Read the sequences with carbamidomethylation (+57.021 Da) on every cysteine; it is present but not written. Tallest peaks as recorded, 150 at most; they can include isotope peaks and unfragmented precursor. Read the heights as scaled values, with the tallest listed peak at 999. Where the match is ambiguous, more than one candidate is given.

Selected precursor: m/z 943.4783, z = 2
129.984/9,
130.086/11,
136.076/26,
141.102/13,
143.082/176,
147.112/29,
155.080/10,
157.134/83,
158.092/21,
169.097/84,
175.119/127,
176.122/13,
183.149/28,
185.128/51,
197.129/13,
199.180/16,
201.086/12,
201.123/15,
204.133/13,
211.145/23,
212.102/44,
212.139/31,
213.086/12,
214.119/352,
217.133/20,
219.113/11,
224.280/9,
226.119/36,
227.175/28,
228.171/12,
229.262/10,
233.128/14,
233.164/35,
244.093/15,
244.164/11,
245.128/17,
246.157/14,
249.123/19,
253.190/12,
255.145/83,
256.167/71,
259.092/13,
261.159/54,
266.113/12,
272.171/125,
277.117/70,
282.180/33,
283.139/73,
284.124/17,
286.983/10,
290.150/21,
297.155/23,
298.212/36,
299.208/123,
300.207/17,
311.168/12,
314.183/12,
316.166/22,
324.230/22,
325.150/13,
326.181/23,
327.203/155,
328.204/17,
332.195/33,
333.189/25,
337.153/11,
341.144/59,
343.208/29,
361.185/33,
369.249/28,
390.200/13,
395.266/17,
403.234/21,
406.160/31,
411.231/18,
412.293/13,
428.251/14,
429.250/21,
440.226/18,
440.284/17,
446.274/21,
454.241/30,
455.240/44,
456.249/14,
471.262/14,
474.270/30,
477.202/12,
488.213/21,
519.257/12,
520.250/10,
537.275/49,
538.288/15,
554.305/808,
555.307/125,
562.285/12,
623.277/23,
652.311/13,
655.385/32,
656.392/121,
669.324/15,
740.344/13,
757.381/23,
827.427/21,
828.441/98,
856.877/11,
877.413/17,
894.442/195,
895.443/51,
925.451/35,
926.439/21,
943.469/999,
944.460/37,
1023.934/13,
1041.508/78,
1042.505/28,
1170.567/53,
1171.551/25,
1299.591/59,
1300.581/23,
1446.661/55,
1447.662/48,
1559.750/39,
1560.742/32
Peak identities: 175.119: y1, 272.171: y2, 343.208: y3, 554.305: y5, 669.324: y6, 894.442: y8, 1041.508: y9, 1299.591: y11, 1446.661: y12, 1559.750: y13, 143.082: b2, 214.119: b3, 327.203: b4, 440.284: b5, 158.092: y1-NH3, 255.145: y2-NH3, 326.181: y3-NH3, 440.226: y4-NH3, 537.275: y5-NH3, 652.311: y6-NH3, 877.413: y8-NH3, 827.427: b8-H2O, 299.208: a4, 412.293: a5, 141.102: internal AP-CO, 157.134: internal AI-CO, 169.097: internal AP, 185.128: internal AI, 199.180: internal IL-CO, 212.102: internal PN, 213.086: internal DP, 217.133: internal FP-CO, 226.119: internal PQ, 227.175: internal IL, 233.164: internal LF-CO, 244.093: internal QD, 245.128: internal FP, 249.123: internal FE-CO, 256.167: internal AAI, 259.092: internal EE, 261.159: internal LF, 277.117: internal FE, 283.139: internal PNA, 298.212: internal AIL, 341.144: internal PQD, 369.249: internal AAIL, 390.200: internal LFE, 406.160: internal FEE, 488.213: internal FPQD, 623.277: internal PQDPNA, 176.122: y1 13C, 328.204: b4 13C, 555.307: y5 13C, 895.443: y8 13C, 1042.505: y9 13C, 1447.662: y12 13C, 1560.742: y13 13C
Call: AAAILFEEFPQDPNAPR
P(correct): 0.99
Theoretical neutral mass: 1884.9370 Da
Matched intensity: 61%
Bond coverage: 12 of 16
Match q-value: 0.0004

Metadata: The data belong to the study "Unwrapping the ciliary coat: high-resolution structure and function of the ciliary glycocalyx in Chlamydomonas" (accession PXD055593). This sample is of Chlamydomonas reinhardtii origin. Experimental condition: strain: M32; genotype: wild type; material: isolated cilia. Proteolysis: trypsin. The spectra come from Q Exactive HF, and fragmentation was by HCD.